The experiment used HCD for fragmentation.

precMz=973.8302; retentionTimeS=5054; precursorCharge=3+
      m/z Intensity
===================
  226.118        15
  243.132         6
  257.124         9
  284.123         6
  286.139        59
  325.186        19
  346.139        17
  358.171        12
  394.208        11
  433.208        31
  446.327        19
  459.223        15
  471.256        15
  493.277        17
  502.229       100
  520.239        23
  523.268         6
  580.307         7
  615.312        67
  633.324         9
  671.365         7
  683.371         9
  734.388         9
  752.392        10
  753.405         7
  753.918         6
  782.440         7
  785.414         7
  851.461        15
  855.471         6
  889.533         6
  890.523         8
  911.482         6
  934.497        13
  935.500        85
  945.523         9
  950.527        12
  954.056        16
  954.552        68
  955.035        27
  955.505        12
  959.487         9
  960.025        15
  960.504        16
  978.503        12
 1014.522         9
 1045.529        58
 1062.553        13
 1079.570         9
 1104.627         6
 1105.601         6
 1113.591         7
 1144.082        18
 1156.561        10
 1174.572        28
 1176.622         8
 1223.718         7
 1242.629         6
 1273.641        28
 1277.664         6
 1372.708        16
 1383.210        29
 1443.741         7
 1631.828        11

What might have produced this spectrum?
{"(carb)-LEFSIYPAPQVSTAVVEPYNSILTTH": "99%"}

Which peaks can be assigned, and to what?
mz,ion
226.118,int. PQ
257.124,y(2)
286.139,b(2)
325.186,int. PQV
358.171,y(3)
394.208,int. PAPQ
433.208,b(3)
471.256,y(4)
493.277,int. PAPQV
502.229,b(4)-H2O
520.239,b(4)
523.268,y(9)²⁺
580.307,int. PAPQVS
615.312,b(5)-H2O
633.324,b(5)
671.365,y(6)
785.414,y(7)
978.503,y(18)²⁺
1045.529,y(9)
1062.553,y(20)²⁺
1144.082,y(21)²⁺
1156.561,y(10)-H2O
1174.572,y(10)
1273.641,y(11)
1372.708,y(12)
1443.741,y(13)
1631.828,y(15)

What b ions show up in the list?
b2, b3, b4 and b5.

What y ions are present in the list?
y2, y3, y4, y6, y7, y9, y10, y11, y12, y13, y15, y18, y20 and y21.